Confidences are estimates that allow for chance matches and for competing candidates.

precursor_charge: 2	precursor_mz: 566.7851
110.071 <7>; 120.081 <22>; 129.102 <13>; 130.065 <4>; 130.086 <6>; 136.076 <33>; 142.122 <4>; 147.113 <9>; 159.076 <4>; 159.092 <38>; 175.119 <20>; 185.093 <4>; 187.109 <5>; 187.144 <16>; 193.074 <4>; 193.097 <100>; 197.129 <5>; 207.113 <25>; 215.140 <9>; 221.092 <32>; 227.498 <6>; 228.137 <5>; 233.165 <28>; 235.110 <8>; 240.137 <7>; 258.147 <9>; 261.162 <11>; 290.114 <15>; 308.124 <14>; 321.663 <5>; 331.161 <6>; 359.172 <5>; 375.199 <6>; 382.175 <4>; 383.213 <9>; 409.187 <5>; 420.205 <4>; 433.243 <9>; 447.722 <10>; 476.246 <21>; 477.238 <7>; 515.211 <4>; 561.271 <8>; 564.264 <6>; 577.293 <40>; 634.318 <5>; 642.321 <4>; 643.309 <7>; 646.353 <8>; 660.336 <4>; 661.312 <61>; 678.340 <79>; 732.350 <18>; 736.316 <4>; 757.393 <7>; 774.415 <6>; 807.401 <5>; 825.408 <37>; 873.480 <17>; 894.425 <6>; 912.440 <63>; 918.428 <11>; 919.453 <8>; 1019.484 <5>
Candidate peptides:
1. ITWAPSGSADK	0.99
PTMs: none
Formula: C50H77N13O17
Calculated mass: 1131.5560 Da
Precursor mass error: -0.3 ppm
Backbone bonds with an ion: 8 of 10
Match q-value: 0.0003
Protein: Collagen alpha-1(XII) chain (COL12A1, F1N401)
Residues: 1687-1697
Stretches of unproven order: S8-D10
Peak labels: 661.312 -> y7; 159.092 -> Imm-W; 732.350 -> y8; 187.144 -> a2; 129.102 -> y1-H2O; 918.428 -> y9; 215.140 -> b2; 147.113 -> y1; 383.213 -> b3-H2O; 643.309 -> y7-H2O; 477.238 -> y5; 331.161 -> y7++; 564.264 -> y6; 130.086 -> y1-NH3; 359.172 -> TWA internal; 1019.484 -> y10; 197.129 -> b2-H2O; 515.211 -> PSGSAD internal; 420.205 -> y4
Another precursor seems to contribute: GYSFTTTAER [z=2] - 175.119 -> y1; 221.092 -> b2; 308.124 -> b3; 375.199 -> y3; 476.246 -> y4; 577.293 -> y5; 678.340 -> y6; 825.408 -> y7; 912.440 -> y8

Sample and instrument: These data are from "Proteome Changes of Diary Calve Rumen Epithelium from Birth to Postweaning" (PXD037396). Species of origin: Bos taurus. The sample: strain: Holstein; material: rumen epithelium. Enzymatic digestion was performed using trypsin. Spectra were acquired by HCD fragmentation; the instrument was Q Exactive HF.